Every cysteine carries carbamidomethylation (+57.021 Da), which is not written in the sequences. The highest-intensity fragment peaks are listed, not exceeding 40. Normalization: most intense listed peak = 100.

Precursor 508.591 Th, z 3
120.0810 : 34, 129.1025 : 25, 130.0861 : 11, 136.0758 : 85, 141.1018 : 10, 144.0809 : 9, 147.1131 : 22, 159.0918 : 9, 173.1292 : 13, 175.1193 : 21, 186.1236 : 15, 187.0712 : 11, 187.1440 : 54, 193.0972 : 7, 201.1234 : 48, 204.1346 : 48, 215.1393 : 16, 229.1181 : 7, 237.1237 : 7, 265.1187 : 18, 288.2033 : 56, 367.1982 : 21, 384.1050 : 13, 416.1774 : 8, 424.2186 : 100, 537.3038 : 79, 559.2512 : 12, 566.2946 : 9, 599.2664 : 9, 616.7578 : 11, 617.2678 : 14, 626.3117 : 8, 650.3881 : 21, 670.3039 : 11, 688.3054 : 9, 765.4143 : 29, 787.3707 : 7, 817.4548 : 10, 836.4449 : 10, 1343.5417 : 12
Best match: TIEDTGAADILGYGK
Certainty: 0.99
Molecular formula: C66H106N16O25
Theoretical neutral mass: 1522.7515 Da
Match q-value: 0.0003
Protein match: Peptidase A1 domain-containing protein (SMACR_03889, A0A8S8ZQ20)
Protein positions: 138-152
Taxon: Sordaria macrospora
Peak identities: y1 147.1131, y2 204.1346, y3 367.1982, y4 424.2186, y5 537.3038, y6 650.3881, y7 765.4143, y8 836.4449, b2 215.1393, y1-H2O 129.1025, y1-NH3 130.0861, y2-H2O 186.1236, b6-H2O 599.2664, b7-H2O 670.3039, a2 187.1440, internal AD 187.0712, internal DI-CO 201.1234, internal DI 229.1181, Y immonium 136.0758

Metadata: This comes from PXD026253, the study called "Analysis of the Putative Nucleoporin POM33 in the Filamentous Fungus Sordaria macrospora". Biological source: Sordaria macrospora. Experimental condition: material: mycelium; medium: biomalt maize medium (BMM), liquid; time: 3 days growth; extract: anti-TagRFP-T pulldown, in-gel tryptic digest. Cleaved with trypsin. The measurements were made on Q Exactive HF. Note that fragments of known charge are reported as if singly charged.